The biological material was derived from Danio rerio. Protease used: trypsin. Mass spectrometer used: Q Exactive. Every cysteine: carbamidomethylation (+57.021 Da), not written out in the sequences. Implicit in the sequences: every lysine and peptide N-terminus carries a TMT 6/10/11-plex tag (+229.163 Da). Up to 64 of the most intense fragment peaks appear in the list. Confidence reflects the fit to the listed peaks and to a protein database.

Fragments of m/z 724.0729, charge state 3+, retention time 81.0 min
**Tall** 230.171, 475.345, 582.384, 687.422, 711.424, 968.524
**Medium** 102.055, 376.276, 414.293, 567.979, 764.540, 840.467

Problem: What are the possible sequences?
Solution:
1) ALPAEEQMISALPDVK (99%)

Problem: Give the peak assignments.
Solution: 376.276 (y1), 475.345 (y2), 687.422 (y4), 414.293 (b2), 582.384 (b4), 711.424 (b5), 840.467 (b6), 968.524 (b7), 102.055 (immonium E), 230.171 (intact tag)

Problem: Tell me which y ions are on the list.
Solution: y1, y2 and y4.

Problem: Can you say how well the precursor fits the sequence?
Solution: Taking 724.0780 as the calculated m/z, the error equals -7.0 ppm.

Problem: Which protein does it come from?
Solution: Protein phosphatase 1G (ppm1g, F1QJE5), residues 409 to 424.

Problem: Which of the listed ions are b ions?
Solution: b2, b4, b5, b6 and b7.